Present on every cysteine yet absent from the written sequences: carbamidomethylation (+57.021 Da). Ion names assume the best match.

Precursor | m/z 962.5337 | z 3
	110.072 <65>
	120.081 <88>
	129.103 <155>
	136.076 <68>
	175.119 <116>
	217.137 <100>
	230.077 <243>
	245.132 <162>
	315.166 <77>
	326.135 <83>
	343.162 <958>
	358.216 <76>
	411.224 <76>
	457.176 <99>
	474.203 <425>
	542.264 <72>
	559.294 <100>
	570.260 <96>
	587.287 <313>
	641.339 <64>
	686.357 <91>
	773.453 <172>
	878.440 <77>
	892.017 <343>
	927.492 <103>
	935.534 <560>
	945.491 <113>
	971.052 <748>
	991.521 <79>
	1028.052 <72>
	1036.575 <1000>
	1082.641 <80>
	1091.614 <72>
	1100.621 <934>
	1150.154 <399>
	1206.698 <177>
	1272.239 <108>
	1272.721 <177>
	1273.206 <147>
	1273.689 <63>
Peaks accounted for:
ion	m/z
y19^2	1036.58
b3	343.16
y20^2	1100.62
y18^2	971.05
y17^2	935.53
b4	474.20
y21^2	1150.15
y16^2	892.02
b5	587.29
b2	230.08
y22^2	1206.70
y7	773.45
int(IM)	245.13
y1	175.12
b8	945.49
int(IM-28)	217.14
a5	559.29
b4-17	457.18
b5-17	570.26
b6	686.36
b3-17	326.14
y10-17	1082.64
a3	315.17
int(IML)	358.22
y20-18^2	1091.61
y19-17^2	1028.05
b12-18^2	641.34
Candidate: NDIMLVKMASPVSITWAVRPLTLSSR
Reliability: probable, 90%
Also possible: -
Molecular formula: C128H217N35O36S2
Monoisotopic mass: 2884.5667 Da
Bond coverage: 11 of 25
Neutral mass: 2884.579 Da
Order not fixed by the main ion series: N1-D2, P11-R19, P20-S25

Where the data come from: Organism: Homo sapiens. Proteolysis was carried out with trypsin. Acquired with HCD fragmentation.